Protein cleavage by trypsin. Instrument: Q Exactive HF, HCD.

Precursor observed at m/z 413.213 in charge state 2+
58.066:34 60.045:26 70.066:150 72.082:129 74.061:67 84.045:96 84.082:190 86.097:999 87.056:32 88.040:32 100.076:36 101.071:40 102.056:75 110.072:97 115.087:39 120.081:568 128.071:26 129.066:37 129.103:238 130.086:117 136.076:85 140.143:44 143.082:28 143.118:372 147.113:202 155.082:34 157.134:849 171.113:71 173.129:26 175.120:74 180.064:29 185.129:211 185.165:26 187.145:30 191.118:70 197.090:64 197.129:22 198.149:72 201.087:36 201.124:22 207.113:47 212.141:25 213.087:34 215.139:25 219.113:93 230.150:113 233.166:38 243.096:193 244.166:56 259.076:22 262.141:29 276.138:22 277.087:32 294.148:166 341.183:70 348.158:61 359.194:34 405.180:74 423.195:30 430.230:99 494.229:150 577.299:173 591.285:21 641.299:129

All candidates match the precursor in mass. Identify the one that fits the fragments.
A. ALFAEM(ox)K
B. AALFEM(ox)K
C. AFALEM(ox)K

Answer A: ALFAEM(ox)K. A count of matched b and y ions gives 6 for A, 4 for B and 4 for C.

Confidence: 0.99
Fragment matches: E-H2O immonium = 84.045, K-NH3 immonium = 84.082, L/I immonium = 86.097, E immonium = 102.056, F immonium = 120.081, y1-H2O = 129.103, y1-NH3 = 130.086, y1 = 147.113, a2 = 157.134, b2 = 185.129, int. FA-CO = 191.118, int. AE = 201.087, int. FA = 219.113, y2-CH4SO = 230.150, int. EM(ox)-H2O = 259.076, y2-H2O = 276.138, int. EM(ox) = 277.087, y2 = 294.148, int. FAE = 348.158, y3-CH4SO = 359.194, y3-H2O = 405.180, y3 = 423.195, y4-CH4SO = 430.230, y4 = 494.229, y5-CH4SO = 577.299, y5 = 641.299